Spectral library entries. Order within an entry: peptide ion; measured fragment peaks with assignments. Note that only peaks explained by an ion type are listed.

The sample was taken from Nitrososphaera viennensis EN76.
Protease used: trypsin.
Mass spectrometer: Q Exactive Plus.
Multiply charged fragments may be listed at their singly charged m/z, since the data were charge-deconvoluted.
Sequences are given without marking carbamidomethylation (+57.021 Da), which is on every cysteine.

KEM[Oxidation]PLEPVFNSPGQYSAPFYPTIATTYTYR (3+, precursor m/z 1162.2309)
	245.1285 <14> <PF internal>
	283.1400 <10> <PGQ internal>
	340.1845 <5> <PLE internal>
	405.1804 <3> <b3>
	408.1901 <9> <PFY internal>
	439.2279 <2> <y3>
	446.2045 <3> <FNSP internal>
	545.2722 <3> <y9++>
	604.2744 <1> <PGQYSA internal>
	615.3152 <3> <b5>
	675.3322 <1> <y11++>
	680.3590 <4> <b6-CH4SO>
	703.3400 <3> <y5>
	726.3495 <1> <b6-H2O>
	744.3589 <18> <b6>
	804.3886 <6> <y6>
	875.4297 <14> <y7>
	940.4775 <6> <b8>
	988.5039 <3> <y8>
	1087.5403 <3> <b9>
	1089.5518 <8> <y9>
	1186.6100 <75> <y10>
	1201.5938 <4> <b10>
	1224.6263 <2> <b11-CH4SO>
	1270.6040 <2> <b11-H2O>
	1288.6244 <13> <b11>
	1349.6748 <18> <y11>
	1496.7368 <4> <y12>
	1593.7936 <100> <y13>
	1664.8379 <5> <y14>
	1733.8281 <2> <b15>
	1751.8727 <6> <y15>
	1827.8843 <2> <b17-CH4SO>
	1891.8859 <10> <b17>
	1914.9364 <2> <y16>
P(correct): 99%

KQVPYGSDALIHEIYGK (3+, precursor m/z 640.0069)
	136.0760 <23> <immonium Y>
	147.1126 <18> <y1>
	200.1395 <32> <QV-CO internal>
	204.1342 <47> <y2>
	228.1345 <33> <QV internal>
	233.1281 <59> <PY-CO internal>
	239.1497 <41> <b2-H2O>
	240.1341 <44> <b2-NH3>
	261.1224 <10> <PY internal>
	267.1087 <12> <HE internal>
	318.1443 <12> <PYG internal>
	328.2351 <6> <a3>
	338.2184 <30> <b3-H2O>
	339.2031 <27> <b3-NH3>
	356.2293 <100> <b3>
	367.1978 <42> <y3>
	373.6945 <6> <y6++>
	380.1942 <13> <IHE internal>
	480.2808 <17> <y4>
	520.2034 <16> <PYGSD internal>
	609.3243 <31> <y5>
	746.3814 <93> <y6>
	781.8876 <53> <y14++>
	859.4672 <51> <y7>
	875.4165 <6> <b8>
	946.4705 <7> <b9>
	972.5539 <7> <y8>
	1059.5481 <12> <b10>
	1158.6302 <7> <y10>
	1302.6741 <47> <y12>
	1465.7339 <9> <y13>
P(correct): 99%

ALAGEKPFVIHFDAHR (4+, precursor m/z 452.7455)
	129.0657 <3> <AG internal>
	157.1337 <100> <a2>
	175.1191 <20> <y1>
	185.1286 <24> <b2>
	217.1331 <3> <PF-CO internal>
	245.1283 <11> <PF internal>
	344.1966 <17> <PFV internal>
	383.2166 <19> <y3>
	457.2815 <4> <PFVI internal>
	498.2426 <12> <y4>
	518.2732 <2> <y13+++>
	571.2967 <2> <y9++>
	645.3093 <42> <y5>
	776.9017 <2> <y13++>
	782.3682 <45> <y6>
	1238.6396 <21> <y10>
P(correct): 99%